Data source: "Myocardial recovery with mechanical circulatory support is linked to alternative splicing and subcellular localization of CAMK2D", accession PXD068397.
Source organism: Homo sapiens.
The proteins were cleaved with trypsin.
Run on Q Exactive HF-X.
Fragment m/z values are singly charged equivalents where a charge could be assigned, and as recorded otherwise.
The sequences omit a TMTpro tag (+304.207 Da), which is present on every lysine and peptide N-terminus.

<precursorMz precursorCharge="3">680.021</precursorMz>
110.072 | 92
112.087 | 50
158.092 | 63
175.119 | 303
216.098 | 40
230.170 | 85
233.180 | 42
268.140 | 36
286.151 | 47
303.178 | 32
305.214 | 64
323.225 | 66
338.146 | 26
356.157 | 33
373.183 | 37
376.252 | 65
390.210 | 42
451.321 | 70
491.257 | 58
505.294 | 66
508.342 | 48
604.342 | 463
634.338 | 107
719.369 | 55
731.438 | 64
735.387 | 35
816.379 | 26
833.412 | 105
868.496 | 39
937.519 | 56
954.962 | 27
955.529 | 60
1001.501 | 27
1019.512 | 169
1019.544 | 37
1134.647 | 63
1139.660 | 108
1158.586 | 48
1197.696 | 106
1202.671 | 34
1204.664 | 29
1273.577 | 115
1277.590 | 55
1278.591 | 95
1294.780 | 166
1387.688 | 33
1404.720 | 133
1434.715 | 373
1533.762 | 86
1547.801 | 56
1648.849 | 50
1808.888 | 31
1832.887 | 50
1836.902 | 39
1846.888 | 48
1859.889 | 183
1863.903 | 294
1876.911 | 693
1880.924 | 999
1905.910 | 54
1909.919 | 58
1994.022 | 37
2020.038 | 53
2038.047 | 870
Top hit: AEETQRSVNDLTSQR
ID confidence: 99%
Other contenders: none
Modifications: only the fixed ones
Share of listed intensity explained: 46%
Species: Homo sapiens
Annotated peaks: y1 at 175.119, y2 at 303.178, y3 at 390.210, y4 at 491.257, y5 at 604.342, y6 at 719.369, y7 at 833.412, y9 at 1019.512, y12 at 1404.720, y13 at 1533.762, b1 at 376.252, b2 at 505.294, b3 at 634.338, b4 at 735.387, b6 at 1019.544, b10 at 1434.715, b11 at 1547.801, b12 at 1648.849, y1-17 at 158.092, y2-17 at 286.151, y3-17 at 373.183, y7-17 at 816.379, y9-18 at 1001.501, y10-17 at 1158.586, y12-17 at 1387.688, parent at 2038.047, immonium R-17 at 112.087, intact tag at 305.214